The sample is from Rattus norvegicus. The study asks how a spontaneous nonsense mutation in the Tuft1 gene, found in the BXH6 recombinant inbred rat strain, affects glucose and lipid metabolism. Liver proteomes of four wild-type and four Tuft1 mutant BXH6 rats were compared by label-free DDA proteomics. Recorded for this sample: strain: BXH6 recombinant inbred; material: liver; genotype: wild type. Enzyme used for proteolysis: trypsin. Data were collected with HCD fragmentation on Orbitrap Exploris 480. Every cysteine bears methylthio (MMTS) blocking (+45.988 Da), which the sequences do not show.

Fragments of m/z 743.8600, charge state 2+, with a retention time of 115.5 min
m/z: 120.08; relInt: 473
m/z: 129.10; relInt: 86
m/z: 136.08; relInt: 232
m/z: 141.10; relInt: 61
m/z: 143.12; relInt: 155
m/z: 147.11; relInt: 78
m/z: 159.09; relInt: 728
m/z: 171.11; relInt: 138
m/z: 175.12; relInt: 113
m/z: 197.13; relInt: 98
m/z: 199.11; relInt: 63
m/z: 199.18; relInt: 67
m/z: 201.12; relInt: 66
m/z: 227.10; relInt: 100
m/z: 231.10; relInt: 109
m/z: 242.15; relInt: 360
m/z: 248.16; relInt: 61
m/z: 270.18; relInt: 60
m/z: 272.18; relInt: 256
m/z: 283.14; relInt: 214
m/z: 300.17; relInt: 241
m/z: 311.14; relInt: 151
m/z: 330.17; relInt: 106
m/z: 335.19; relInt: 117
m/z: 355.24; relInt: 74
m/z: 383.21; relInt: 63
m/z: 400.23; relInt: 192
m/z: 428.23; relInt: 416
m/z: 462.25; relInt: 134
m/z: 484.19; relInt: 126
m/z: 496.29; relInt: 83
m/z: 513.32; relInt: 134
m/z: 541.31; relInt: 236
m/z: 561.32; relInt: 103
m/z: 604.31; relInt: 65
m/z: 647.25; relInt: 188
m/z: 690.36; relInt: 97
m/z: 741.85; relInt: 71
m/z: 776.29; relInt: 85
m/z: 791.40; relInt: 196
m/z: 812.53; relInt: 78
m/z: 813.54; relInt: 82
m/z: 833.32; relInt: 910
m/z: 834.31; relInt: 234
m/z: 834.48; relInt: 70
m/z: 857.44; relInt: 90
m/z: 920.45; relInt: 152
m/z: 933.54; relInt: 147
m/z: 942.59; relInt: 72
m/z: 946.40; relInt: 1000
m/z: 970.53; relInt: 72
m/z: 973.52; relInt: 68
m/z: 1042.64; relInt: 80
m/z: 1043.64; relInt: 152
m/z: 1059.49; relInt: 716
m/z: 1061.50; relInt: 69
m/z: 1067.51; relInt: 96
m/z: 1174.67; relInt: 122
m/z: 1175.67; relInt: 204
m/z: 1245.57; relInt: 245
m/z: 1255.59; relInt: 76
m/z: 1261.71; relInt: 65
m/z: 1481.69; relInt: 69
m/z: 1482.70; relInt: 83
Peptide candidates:
* GALWILGEYCSTK (0.99)
Calculated monoisotopic mass: 1485.6996 Da; Explained intensity: 59%; Protein: Coatomer subunit beta (Copb1, P23514); Residues whose order the peaks leave open: G1-L3
Peak assignments: y1-H2O (129.10) | immonium Y (136.08) | internal-LG-CO (143.12) | y1 (147.11) | immonium W (159.09) | internal-LG (171.11) | b3 (242.15) | y2 (248.16) | internal-LW-CO (272.18) | internal-LW (300.17) | y3 (335.19) | a4 (400.23) | b4 (428.23) | y4 (484.19) | a5 (513.32) | b5 (541.31) | y5 (647.25) | y6 (776.29) | y7 (833.32) | y8 (946.40) | y9 (1059.49) | y10 (1245.57)